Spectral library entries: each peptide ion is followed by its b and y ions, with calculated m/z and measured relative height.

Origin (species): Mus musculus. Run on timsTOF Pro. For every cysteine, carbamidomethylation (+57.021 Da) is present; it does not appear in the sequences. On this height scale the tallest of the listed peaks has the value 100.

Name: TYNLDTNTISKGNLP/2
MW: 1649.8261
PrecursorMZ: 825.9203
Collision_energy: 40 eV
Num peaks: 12
379.1612 88 b3
492.2453 88 b4
528.3140 100 y5
607.2722 22 b5
615.3461 76 y6
708.3199 31 b6
728.4301 27 y7
822.3629 68 b7
829.4778 51 y8
923.4105 39 b8
943.5207 12 y9
1044.5684 32 y10

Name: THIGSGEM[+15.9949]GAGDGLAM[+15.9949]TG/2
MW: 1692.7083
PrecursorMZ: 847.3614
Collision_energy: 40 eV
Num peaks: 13
324.1224 100 y3
352.1979 39 b3
395.1595 49 y4
409.2194 40 b4
496.2514 32 b5
553.2729 24 b6
565.2650 25 y6
680.2920 11 y7
682.3155 22 b7
737.3134 50 y8
829.3509 25 b8
865.3720 31 y10
957.4095 15 b10

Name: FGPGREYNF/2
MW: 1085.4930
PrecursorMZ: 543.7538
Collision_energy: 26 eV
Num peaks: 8
359.1714 100 b4
515.2725 12 b5
644.3151 63 b6
785.3577 51 y6
807.3784 51 b7
882.4105 72 y7
921.4213 47 b8
939.4319 73 y8

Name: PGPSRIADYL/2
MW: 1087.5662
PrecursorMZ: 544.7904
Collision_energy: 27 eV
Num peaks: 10
295.1652 62 y2
594.3134 70 y5
608.3515 76 b6
679.3886 44 b7
750.4145 38 y6
794.4155 53 b8
837.4465 73 y7
934.4993 63 y8
957.4789 54 b9
991.5208 100 y9

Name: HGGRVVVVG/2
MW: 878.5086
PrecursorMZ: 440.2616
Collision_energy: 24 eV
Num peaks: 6
507.2787 58 b5
606.3470 62 b6
685.4355 34 y7
705.4155 75 b7
742.4570 100 y8
804.4839 55 b8

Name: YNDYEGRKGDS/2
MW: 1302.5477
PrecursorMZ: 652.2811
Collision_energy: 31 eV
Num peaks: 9
393.1405 40 b3
556.2038 49 b4
619.3158 100 y6
748.3584 51 y7
898.3690 67 b7
911.4218 68 y8
1026.4487 33 y9
1026.4640 35 b8
1083.4854 62 b9

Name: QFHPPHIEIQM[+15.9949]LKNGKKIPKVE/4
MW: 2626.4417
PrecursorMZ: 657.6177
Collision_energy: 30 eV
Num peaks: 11
413.1932 49 b3
429.2245 67 b7^2
472.2766 86 y4
550.2878 100 b9^2
627.4006 58 y11^2
700.9183 50 y12^2
713.4556 41 y6
744.3576 64 b6
886.0109 60 y15^2
942.5530 42 y16^2
1012.6149 10 y9

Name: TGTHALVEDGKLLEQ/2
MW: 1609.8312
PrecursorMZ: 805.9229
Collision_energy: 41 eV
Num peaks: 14
389.2031 60 y3
397.1830 69 b4
468.2201 63 b5
502.2871 71 y4
581.3042 100 b6
630.3821 37 y5
680.3726 39 b7
687.4036 53 y6
802.4305 43 y7
809.4152 66 b8
924.4421 40 b9
931.4731 56 y8
981.4636 24 b10
1030.5415 69 y9

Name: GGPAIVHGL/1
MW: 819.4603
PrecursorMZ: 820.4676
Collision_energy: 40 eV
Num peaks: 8
326.1823 75 y3
396.2242 44 b5
425.2507 62 y4
495.2926 41 b6
538.3348 59 y5
632.3515 79 b7
689.3729 100 b8
706.4246 48 y7

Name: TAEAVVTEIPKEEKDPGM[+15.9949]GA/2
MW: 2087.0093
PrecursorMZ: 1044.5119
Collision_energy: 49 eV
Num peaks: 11
302.1347 41 b3
351.1333 80 y4
373.1718 46 b4
448.1860 100 y5
472.2402 69 b5
563.2130 61 y6
571.3086 61 b6
691.3080 46 y7
801.3989 61 b8
820.3505 63 y8
914.4829 49 b9

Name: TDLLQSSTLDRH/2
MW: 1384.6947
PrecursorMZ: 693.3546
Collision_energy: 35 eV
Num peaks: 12
312.1779 22 y2
330.1660 70 b3
427.2048 30 y3
443.2500 31 b4
540.2889 60 y4
571.3086 48 b5
641.3365 45 y5
658.3406 11 b6
728.3686 76 y6
815.4006 94 y7
943.4592 100 y8
1056.5432 33 y9

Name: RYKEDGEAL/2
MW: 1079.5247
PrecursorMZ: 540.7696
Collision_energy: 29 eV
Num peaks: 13
320.1717 46 b2
332.1816 3 y3
389.2031 20 y4
448.2667 43 b3
504.2300 24 y5
577.3093 34 b4
633.2726 25 y6
692.3362 45 b5
749.3577 45 b6
761.3676 8 y7
878.4003 100 b7
924.4309 9 y8
949.4374 51 b8

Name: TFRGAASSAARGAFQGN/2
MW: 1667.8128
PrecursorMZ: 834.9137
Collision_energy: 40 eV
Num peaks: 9
318.1408 88 y3
405.2245 100 b3
536.2463 77 y5
778.3842 95 b8
849.4213 48 b9
920.4584 67 b10
978.4752 28 y10
1065.5072 13 y11
1076.5596 12 b11

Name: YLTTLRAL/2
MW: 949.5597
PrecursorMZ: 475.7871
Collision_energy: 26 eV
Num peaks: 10
359.2401 5 y3
378.2024 12 b3
472.3242 12 y4
479.2500 10 b4
573.3719 21 y5
592.3341 9 b5
674.4196 100 y6
748.4352 16 b6
787.5036 19 y7
819.4723 3 b7